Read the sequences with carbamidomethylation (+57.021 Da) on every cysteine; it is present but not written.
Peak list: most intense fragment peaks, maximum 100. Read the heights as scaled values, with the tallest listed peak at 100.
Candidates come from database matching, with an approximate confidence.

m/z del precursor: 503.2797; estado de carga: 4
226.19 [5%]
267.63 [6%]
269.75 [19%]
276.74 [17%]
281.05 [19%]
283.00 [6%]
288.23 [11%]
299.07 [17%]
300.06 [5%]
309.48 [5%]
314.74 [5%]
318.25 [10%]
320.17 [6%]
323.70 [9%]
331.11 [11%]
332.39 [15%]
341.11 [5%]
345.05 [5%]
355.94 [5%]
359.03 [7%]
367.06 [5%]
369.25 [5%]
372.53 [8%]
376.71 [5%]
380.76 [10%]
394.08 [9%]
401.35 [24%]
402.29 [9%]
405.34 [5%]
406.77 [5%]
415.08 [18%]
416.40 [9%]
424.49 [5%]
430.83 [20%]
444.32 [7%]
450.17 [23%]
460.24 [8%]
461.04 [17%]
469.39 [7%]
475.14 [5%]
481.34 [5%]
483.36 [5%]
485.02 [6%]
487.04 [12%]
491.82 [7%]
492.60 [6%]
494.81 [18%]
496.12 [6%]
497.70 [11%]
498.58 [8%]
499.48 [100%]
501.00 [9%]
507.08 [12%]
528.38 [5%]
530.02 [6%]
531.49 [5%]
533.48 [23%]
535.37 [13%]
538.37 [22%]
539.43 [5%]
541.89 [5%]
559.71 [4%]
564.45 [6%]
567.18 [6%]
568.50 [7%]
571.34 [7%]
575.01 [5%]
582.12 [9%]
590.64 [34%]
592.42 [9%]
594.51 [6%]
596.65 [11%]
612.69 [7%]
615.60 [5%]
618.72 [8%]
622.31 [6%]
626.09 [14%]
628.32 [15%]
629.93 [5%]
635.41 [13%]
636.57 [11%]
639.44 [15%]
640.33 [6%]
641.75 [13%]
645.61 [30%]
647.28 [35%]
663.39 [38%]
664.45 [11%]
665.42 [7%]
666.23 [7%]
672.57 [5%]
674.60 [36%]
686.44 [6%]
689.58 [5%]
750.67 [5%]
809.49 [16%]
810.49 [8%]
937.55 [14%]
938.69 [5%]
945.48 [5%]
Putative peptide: AGSRYQPANKQGLTHLIR
Chance of being right: 99%
Modifications: none | Calculated monoisotopic mass: 2009.0919 Da | Bond coverage: 13 of 17 | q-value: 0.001 | Source protein: Peptidase_M16 domain-containing protein (ucr-2.1, G5EDD1) | Position in protein: 68-85 | Observed mass: 2009.090 Da | Order not fixed by the main ion series: G2-Y5, I17-R18
Assignments: 663.39 = b6, 674.60 = y12(2+), 647.28 = y17(3+), 590.64 = y10(2+), 401.35 = y3, 533.48 = y9(2+), 538.37 = y4, 269.75 = y4(2+), 809.49 = y7, 332.39 = b6(2+), 639.44 = y5, 626.09 = y11(2+), 937.55 = y8, 535.37 = b5, 288.23 = y2, 664.45 = b6 isotope, 380.76 = b7(2+), 416.40 = b8(2+), 402.29 = y3 isotope, 810.49 = y7 isotope, 640.33 = y5 isotope, 686.44 = b13(2+), 629.93 = b12(2+), 945.48 = b9, 539.43 = y4 isotope, 938.69 = y8 isotope

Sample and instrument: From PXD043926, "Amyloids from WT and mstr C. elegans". Origin (species): Caenorhabditis elegans. The proteins underwent trypsin digestion. Mass spectrometer: Orbitrap Fusion Lumos. Fragmentation method: HCD. Fragment tolerance: 0.5 m/z.